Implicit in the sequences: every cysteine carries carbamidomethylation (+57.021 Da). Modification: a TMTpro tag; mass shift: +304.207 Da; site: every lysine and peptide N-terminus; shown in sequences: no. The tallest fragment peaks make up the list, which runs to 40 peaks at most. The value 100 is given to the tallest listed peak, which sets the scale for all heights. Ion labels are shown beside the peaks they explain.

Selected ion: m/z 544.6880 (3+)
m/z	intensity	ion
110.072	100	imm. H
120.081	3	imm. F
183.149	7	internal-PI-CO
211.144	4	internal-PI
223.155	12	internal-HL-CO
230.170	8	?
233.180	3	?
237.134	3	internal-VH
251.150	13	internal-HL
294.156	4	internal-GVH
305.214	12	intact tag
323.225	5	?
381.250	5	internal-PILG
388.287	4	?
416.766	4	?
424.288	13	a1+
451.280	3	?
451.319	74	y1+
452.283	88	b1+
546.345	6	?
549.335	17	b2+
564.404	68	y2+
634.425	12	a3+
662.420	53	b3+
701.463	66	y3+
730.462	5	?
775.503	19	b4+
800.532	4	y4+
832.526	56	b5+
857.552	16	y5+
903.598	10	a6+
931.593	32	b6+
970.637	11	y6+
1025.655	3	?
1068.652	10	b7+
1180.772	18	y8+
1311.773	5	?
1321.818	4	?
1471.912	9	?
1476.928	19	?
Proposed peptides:
1. FPILGVHLK | near certain, 99%
Modifications: only the fixed ones
Chemical formula: C67[13C]14H132N14[15N]4O16
Monoisotopic mass: 1631.0420 Da
Precursor error: +0.1 ppm
Intensity explained: 90%
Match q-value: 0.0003
Protein: RAS guanyl-releasing protein 2-like (LOC103054829, A0A9F2R3H2)
Protein positions: 69-77
Measured neutral mass: 1631.042 Da
Order not fixed by the main ion series: none

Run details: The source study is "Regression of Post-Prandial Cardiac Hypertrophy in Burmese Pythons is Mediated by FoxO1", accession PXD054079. The sample analysed here came from Python bivittatus. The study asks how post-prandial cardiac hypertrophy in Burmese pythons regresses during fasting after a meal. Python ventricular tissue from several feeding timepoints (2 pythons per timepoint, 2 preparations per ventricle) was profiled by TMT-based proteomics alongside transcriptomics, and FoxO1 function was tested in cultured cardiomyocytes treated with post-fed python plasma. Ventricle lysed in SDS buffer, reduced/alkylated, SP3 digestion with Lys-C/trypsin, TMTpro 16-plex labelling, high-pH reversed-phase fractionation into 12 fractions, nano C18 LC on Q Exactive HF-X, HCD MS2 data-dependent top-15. Sample conditions: material: heart ventricle tissue; mixed: pooled feeding timepoints (TMT multiplex). Digestion was done with trypsin. Recorded on Q Exactive HF-X. Note that fragments of known charge are reported as if singly charged.